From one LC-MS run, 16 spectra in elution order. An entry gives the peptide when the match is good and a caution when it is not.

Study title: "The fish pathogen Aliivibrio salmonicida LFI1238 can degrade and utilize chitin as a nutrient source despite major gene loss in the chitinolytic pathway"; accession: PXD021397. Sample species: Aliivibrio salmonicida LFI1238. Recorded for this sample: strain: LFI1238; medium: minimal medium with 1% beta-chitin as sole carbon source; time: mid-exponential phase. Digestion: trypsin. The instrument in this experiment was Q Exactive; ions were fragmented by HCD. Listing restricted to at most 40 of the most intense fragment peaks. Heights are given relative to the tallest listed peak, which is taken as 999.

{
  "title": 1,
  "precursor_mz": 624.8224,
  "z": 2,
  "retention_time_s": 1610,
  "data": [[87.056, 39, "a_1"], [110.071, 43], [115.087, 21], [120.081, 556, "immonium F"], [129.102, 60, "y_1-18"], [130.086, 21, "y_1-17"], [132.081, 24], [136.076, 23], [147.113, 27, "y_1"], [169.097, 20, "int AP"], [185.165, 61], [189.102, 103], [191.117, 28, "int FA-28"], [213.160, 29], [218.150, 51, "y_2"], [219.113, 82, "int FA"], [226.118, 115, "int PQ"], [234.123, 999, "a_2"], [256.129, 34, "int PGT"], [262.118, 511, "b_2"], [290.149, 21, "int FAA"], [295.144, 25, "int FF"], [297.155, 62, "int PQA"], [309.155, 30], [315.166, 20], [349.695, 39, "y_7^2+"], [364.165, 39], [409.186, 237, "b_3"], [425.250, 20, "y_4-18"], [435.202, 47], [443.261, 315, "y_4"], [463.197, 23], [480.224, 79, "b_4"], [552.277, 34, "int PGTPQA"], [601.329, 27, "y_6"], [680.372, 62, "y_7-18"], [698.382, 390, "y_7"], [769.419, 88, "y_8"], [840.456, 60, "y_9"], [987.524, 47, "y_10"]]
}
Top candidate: [+57.0215]-GFFAAPGTPQAK
Probability correct: 0.70
Alternatives: none close

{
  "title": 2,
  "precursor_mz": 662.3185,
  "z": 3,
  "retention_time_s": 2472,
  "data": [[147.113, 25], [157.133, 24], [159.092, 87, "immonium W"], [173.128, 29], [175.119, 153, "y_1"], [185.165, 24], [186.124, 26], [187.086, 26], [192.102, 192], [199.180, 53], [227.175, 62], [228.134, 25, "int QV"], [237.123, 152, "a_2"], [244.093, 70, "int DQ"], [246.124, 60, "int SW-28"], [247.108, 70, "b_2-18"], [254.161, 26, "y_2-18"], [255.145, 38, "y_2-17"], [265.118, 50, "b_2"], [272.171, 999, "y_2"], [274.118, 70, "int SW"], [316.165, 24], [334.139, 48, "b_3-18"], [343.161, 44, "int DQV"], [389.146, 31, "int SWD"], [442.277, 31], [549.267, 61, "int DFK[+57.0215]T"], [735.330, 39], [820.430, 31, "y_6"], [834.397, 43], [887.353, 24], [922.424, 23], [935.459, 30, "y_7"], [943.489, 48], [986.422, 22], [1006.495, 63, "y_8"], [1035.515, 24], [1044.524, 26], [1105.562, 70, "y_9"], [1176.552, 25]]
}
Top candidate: YTSWDQVVADFK[+57.0215]TDPR
Probability correct: 0.35
Alternatives: none close

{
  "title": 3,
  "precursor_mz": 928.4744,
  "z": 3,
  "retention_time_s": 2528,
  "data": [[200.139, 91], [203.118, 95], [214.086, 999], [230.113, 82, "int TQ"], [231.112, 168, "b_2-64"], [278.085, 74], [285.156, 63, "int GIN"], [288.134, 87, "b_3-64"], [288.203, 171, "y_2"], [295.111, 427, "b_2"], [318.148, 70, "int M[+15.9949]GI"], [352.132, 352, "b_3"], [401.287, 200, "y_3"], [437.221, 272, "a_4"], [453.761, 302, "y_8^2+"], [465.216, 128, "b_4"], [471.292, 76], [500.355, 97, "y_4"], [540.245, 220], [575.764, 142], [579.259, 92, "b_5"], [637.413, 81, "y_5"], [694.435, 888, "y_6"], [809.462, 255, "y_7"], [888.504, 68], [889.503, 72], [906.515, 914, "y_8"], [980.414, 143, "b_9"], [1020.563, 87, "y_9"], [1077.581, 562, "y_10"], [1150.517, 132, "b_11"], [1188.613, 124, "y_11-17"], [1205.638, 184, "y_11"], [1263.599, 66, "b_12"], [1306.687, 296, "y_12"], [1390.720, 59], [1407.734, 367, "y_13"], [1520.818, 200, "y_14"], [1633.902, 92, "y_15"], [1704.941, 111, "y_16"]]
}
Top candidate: FM[+15.9949]GINSEGQVALLTTQGNPN[+0.9840]GHVILR
Probability correct: 0.99
Alternatives: none close

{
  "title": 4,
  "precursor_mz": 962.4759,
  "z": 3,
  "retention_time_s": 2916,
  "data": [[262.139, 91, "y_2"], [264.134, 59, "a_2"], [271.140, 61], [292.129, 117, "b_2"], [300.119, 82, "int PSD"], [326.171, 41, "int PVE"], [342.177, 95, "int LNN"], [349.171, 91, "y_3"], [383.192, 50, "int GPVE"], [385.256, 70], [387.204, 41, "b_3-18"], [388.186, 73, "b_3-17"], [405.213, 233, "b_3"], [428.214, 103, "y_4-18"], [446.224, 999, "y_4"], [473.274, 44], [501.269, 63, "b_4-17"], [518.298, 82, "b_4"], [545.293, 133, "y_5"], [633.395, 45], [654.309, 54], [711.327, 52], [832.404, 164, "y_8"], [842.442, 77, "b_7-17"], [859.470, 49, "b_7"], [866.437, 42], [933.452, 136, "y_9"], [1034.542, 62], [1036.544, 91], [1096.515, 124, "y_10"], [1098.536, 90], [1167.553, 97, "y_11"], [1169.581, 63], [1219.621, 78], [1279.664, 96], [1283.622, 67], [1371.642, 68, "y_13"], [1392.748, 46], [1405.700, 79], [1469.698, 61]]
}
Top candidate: QYLILNNPSSGPVEGFAYTGTEVPSDK picked at isotope +2
Probability correct: 0.99
Alternatives: none close

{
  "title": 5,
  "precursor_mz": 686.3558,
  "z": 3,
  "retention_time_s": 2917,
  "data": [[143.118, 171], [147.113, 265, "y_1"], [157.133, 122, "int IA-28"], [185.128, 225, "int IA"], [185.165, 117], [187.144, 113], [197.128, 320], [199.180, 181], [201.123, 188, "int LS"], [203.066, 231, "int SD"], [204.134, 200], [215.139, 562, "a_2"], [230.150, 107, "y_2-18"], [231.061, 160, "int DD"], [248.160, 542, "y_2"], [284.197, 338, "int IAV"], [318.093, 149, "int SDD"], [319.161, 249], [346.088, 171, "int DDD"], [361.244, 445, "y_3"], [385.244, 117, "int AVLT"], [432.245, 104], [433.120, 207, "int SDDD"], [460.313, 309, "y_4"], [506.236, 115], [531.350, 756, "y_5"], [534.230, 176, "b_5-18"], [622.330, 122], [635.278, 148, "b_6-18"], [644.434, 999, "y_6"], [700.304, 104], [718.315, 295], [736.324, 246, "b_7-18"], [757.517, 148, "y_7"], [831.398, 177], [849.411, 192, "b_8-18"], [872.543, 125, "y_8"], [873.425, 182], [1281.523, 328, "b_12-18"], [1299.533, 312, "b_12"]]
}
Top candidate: EIDGHTTLSDDDIIAVLTK picked at isotope +1
Probability correct: 0.90
Alternatives: none close

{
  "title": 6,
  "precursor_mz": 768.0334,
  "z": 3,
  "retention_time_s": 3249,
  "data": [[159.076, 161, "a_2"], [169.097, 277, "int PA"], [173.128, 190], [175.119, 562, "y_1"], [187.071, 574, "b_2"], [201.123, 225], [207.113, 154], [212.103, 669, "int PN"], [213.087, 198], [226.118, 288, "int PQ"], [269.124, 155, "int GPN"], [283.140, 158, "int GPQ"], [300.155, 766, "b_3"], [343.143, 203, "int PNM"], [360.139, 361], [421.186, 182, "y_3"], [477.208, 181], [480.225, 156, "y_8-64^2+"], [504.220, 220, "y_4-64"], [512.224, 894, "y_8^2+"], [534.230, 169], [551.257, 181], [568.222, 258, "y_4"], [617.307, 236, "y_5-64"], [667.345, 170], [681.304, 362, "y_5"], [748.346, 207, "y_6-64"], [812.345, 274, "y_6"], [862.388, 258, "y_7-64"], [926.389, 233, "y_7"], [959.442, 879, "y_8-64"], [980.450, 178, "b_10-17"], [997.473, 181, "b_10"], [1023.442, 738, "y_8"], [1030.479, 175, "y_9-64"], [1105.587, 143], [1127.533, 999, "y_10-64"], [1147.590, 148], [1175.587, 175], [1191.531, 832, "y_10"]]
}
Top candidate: GELFGPNGPQLPAPNMLM[+15.9949]MDR picked at isotope +1
Probability correct: 0.95
Alternatives: none close

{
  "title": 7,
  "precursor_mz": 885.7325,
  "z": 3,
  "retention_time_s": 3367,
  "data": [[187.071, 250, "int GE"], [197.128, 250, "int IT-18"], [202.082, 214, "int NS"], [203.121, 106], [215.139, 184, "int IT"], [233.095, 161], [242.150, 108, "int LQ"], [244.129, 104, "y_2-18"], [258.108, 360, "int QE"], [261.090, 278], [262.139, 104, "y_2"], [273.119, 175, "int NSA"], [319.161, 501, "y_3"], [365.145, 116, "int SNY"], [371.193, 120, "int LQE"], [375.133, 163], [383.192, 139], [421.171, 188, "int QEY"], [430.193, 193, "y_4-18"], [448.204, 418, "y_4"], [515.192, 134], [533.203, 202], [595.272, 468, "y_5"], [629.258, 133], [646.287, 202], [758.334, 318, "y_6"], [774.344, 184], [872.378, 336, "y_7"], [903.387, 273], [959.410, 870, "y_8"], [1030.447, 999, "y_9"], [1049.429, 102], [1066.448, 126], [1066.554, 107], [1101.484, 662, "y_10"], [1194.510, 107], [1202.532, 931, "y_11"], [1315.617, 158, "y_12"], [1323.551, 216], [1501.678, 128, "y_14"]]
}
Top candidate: M[+15.9949]ENSALQEYAGEITAASNYFEGDK picked at isotope +1
Probability correct: 0.85
Alternatives: none close

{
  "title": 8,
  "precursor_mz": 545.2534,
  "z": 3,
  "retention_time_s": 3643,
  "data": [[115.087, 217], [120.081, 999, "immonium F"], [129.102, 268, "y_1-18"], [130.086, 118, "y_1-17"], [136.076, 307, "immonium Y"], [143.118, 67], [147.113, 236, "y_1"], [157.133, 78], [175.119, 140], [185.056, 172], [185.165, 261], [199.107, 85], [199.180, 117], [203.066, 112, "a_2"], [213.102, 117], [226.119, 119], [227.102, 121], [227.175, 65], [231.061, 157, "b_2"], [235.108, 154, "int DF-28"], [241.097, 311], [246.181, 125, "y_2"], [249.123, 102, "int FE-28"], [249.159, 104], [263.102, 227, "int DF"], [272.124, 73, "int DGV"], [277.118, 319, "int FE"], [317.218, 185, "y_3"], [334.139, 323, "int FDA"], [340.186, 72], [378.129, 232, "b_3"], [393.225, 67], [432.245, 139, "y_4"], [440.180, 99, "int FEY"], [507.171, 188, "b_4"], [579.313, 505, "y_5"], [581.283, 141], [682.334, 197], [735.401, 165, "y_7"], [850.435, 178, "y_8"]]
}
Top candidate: DDFEYIDGVFDAVK picked at isotope +1
Probability correct: 0.99
Alternatives: none close

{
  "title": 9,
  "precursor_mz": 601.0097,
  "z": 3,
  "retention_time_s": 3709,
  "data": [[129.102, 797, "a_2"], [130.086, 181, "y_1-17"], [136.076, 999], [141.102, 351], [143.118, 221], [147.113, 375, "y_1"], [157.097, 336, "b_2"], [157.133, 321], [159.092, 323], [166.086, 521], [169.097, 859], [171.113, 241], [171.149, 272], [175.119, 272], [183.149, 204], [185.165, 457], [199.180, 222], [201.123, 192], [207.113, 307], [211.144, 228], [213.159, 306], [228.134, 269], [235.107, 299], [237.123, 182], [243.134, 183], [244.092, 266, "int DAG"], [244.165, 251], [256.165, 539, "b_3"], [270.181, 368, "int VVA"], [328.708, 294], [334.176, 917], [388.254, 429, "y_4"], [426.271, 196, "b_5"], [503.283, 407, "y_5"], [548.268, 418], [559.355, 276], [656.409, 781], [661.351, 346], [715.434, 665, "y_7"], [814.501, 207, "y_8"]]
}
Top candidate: GVVVAIEN[+0.9840]GFVLVDAGLK
Probability correct: 0.90
Alternatives: none close

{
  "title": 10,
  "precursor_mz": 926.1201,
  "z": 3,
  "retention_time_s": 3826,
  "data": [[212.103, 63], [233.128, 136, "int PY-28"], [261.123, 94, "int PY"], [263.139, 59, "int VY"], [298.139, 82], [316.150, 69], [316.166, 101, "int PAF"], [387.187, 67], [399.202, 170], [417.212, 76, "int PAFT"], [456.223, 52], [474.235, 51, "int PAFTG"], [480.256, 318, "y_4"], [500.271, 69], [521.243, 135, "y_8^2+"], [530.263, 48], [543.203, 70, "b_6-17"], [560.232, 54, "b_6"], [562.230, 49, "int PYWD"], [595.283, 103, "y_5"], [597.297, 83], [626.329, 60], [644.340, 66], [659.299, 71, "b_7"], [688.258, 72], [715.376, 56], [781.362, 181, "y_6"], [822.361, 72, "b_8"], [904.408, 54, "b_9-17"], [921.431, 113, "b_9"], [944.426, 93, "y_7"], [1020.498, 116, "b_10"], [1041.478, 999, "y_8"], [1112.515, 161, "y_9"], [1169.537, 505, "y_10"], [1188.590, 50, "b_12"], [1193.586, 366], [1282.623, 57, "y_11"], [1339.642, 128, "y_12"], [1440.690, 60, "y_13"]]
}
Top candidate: VDSSNGVYVVPAFTGLGAPYWDAYAR picked at isotope +1
Probability correct: 0.99
Alternatives: none close

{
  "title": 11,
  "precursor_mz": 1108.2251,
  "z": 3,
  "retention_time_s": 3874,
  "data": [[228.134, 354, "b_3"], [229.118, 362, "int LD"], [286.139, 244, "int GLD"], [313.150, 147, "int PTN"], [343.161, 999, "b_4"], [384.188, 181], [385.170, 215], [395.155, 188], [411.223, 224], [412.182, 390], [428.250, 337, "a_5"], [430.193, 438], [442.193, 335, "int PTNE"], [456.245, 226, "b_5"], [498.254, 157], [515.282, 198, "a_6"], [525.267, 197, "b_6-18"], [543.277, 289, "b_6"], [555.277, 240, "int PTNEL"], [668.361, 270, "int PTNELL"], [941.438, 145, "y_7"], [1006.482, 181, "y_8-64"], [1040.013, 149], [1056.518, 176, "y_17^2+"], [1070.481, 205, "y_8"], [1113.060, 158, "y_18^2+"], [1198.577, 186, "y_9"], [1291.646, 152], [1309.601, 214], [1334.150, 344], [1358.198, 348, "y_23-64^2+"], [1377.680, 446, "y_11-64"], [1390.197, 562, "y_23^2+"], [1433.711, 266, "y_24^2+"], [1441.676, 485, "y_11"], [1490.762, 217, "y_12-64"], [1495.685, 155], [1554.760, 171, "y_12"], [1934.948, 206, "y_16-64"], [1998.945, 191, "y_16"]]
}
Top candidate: GGLDLSPTNELLIDESLIGWKEYEM[+15.9949]EVVR picked at isotope +1
Probability correct: 0.90
Alternatives: none close

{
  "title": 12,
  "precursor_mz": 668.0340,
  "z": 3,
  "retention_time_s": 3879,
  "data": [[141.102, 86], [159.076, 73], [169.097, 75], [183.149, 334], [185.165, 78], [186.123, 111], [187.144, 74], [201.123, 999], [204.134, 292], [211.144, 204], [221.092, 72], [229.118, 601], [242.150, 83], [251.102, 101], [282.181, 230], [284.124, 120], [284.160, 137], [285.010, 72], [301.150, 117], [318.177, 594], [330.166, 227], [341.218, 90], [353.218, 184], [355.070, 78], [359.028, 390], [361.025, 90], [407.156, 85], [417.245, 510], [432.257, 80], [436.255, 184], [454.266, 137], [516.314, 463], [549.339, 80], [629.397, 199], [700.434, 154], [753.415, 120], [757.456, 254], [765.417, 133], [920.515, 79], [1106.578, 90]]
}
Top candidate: unassigned

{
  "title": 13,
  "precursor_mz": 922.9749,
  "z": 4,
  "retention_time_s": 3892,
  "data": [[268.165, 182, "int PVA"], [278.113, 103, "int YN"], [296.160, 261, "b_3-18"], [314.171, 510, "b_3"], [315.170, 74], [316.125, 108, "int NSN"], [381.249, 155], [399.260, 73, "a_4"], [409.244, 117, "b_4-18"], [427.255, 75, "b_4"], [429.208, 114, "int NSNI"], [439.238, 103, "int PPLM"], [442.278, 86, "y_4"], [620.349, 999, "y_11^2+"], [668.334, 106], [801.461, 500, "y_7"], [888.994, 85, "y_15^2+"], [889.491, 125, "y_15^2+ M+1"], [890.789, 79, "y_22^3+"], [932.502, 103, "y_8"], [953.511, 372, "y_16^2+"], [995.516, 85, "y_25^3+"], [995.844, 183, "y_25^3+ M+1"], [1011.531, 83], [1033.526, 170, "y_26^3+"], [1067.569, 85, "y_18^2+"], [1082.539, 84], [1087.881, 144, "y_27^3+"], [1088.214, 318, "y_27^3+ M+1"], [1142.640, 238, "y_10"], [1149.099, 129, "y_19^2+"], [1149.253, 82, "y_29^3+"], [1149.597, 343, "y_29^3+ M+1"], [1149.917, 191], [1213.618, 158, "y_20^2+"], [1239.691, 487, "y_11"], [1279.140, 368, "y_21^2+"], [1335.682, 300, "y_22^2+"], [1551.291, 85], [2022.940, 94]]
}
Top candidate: ELALYNSNIIMEYLDERFPHPPLMPVYPVAR picked at isotope +1
Probability correct: 0.95
Alternatives: none close

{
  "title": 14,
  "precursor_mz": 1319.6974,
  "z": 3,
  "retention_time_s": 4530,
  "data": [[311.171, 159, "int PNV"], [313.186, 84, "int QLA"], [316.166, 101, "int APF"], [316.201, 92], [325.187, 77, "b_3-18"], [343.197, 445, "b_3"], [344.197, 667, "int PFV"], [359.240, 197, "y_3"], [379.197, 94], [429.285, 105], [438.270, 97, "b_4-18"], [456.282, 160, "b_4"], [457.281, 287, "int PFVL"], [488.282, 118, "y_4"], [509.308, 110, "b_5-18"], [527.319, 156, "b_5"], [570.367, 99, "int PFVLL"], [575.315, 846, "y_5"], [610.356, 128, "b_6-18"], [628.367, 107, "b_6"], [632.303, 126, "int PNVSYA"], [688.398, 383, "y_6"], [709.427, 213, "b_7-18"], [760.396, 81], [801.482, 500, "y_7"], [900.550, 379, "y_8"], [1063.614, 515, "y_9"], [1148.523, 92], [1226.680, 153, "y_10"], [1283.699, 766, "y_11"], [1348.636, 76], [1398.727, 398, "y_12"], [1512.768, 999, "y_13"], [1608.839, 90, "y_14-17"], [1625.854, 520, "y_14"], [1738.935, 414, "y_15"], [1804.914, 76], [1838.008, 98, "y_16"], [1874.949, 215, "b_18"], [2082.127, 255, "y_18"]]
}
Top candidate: TLQLATVDSEGKPNVSYAPFVLLNDGYYVLISEIAR picked at isotope +1
Probability correct: 0.99
Alternatives: none close

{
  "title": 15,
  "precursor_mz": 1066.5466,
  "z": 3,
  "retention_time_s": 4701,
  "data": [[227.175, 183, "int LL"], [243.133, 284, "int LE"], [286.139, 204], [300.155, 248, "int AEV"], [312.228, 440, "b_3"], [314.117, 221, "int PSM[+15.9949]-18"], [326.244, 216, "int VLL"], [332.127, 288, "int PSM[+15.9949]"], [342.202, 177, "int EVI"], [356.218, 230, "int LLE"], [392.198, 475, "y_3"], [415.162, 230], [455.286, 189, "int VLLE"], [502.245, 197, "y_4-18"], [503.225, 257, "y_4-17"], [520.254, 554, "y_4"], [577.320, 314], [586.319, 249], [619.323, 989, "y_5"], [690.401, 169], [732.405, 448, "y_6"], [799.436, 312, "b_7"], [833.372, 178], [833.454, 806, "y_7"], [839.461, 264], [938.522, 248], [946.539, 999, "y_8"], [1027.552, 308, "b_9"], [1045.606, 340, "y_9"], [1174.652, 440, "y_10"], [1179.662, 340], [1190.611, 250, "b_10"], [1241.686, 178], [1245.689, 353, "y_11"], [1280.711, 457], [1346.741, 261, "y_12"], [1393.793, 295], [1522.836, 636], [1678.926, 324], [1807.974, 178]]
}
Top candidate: VVLLENMLDYIDPSM[+15.9949]TTAEVITIVQNMK picked at isotope +1
Probability correct: 0.99
Alternatives: none close

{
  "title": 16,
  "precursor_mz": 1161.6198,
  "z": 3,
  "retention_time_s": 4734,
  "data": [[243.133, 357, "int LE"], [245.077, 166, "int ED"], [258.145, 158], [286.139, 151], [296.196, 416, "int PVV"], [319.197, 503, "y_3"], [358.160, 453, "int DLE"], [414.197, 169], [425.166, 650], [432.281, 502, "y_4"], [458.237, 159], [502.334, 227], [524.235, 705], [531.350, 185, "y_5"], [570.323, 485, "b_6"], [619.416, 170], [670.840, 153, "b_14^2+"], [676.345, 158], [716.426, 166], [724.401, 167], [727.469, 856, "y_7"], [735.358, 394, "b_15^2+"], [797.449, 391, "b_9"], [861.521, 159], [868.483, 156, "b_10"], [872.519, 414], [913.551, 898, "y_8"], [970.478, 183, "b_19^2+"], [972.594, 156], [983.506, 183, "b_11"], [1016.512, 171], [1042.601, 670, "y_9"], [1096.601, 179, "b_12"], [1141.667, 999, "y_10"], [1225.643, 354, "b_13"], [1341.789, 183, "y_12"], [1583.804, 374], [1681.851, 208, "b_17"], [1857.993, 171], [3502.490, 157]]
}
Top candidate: KAAEAVGGIADLEDELVEEVTSLVEWPVVLTAK picked at isotope +2
Probability correct: 0.99
Alternatives: none close